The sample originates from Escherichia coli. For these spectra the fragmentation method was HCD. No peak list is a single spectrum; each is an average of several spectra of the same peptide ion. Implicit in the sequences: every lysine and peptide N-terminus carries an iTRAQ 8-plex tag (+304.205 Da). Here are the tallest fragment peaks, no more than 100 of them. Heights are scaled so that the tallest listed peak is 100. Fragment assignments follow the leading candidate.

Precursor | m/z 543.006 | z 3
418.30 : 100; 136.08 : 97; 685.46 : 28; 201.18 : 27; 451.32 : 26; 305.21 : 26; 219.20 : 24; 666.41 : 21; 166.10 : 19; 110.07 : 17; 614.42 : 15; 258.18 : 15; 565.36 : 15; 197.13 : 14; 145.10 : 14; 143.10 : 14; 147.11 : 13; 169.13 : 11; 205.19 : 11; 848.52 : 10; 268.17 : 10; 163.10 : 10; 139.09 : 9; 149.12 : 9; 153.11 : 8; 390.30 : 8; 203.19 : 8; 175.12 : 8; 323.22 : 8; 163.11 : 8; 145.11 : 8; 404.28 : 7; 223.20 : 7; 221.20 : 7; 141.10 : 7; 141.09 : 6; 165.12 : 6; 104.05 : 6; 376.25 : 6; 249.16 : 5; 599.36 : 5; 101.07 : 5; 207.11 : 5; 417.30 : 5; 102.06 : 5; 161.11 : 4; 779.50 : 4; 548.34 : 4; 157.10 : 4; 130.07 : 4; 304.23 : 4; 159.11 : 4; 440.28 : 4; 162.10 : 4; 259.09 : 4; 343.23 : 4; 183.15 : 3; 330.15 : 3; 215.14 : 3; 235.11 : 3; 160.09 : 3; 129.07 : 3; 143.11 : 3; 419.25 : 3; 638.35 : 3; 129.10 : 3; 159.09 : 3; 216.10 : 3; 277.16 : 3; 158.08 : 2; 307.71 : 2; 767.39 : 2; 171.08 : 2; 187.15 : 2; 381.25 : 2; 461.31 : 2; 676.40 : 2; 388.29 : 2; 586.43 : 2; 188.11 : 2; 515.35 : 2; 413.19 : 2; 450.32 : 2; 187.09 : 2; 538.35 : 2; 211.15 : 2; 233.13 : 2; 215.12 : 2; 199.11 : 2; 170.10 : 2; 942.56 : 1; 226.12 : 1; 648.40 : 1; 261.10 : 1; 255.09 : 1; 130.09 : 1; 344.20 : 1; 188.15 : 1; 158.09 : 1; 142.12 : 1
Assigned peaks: immonium Y at 136.08 | PV-CO internal at 169.13 | LT-CO internal at 187.15 | PV internal at 197.13 | AY-CO internal at 207.11 | LT internal at 215.14 | TN internal at 216.10 | AY internal at 235.11 | YL-CO internal at 249.16 | PVA internal at 268.17 | YL internal at 277.16 | tag ion at 305.21 | y(4)-H2O++ at 381.25 | a(1) at 390.30 | b(1) at 418.30 | y(1) at 451.32 | b(2) at 515.35 | y(2)-NH3 at 548.34 | y(2) at 565.36 | a(3) at 586.43 | b(3) at 614.42 | y(3)-H2O at 648.40 | y(3) at 666.41 | b(4) at 685.46 | y(4) at 779.50 | b(5) at 848.52 | y(5) at 942.56
Proposed sequence: IPVAYLTNK, 0.99
PTMs: only the fixed ones | Formula: C62[13C]14H127N17[15N]2O19 | Calculated mass: 1625.9966 Da | Explained intensity: 51% | Source protein: Ribosomal protein uL3 glutamine methyltransferase (prmB, P39199) | Taxon: Escherichia coli | Residues whose order the peaks leave open: none